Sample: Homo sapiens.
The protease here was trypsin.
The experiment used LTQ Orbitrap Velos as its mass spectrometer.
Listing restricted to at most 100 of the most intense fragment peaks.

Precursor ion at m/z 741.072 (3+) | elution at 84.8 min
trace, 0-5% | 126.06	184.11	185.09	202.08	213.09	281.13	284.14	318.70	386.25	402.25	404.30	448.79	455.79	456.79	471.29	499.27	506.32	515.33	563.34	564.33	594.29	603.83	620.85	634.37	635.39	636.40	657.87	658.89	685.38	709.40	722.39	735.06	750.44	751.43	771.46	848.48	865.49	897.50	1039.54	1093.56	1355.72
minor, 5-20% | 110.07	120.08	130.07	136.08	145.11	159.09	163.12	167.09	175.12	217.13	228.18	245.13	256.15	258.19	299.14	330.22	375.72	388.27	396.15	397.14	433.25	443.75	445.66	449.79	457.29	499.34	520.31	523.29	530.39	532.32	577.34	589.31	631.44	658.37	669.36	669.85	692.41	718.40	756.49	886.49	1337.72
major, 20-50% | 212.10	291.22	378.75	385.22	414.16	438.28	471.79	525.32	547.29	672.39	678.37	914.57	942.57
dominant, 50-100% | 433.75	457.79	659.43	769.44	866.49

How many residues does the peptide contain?
15 amino acid residues.

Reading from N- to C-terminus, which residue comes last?
Lysine, written K.

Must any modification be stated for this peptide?
Yes: an iTRAQ 4-plex tag on the N-terminus, an iTRAQ 4-plex tag on K2 and an iTRAQ 4-plex tag on K15.

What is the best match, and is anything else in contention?
(itraq4)-LK(itraq4)EPWPNSDPPFSFK(itraq4)
Assignment confidence: 0.99

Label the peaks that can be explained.
120.08 -> immonium F | 145.11 -> tag ion | 159.09 -> immonium W | 184.11 -> int. PN-28 | 185.09 -> int. DP-28 | 202.08 -> int. NS | 212.10 -> int. PN | 213.09 -> int. DP | 217.13 -> int. PF-28 | 245.13 -> int. PF | 256.15 -> int. PW-28 | 258.19 -> b1 | 281.13 -> int. PNS-18 | 284.14 -> int. PW | 291.22 -> y1 | 299.14 -> int. PNS | 330.22 -> b3^2 | 378.75 -> b4^2 | 385.22 -> y5^2 | 402.25 -> int. K(itraq4)E | 414.16 -> int. PNSD | 433.75 -> y6^2 | 438.28 -> y2 | 471.79 -> b5^2 | 520.31 -> b6^2 | 525.32 -> y3 | 530.39 -> b2 | 577.34 -> b7^2 | 620.85 -> b8^2 | 631.44 -> a3 | 659.43 -> b3 | 669.36 -> b9-18^2 | 669.85 -> b9-17^2 | 672.39 -> y4 | 678.37 -> b9^2 | 685.38 -> int. K(itraq4)EPW | 751.43 -> y5-18 | 756.49 -> b4 | 769.44 -> y5 | 848.48 -> y6-18 | 866.49 -> y6 | 914.57 -> a5 | 942.57 -> b5 | 1337.72 -> b9-18 | 1355.72 -> b9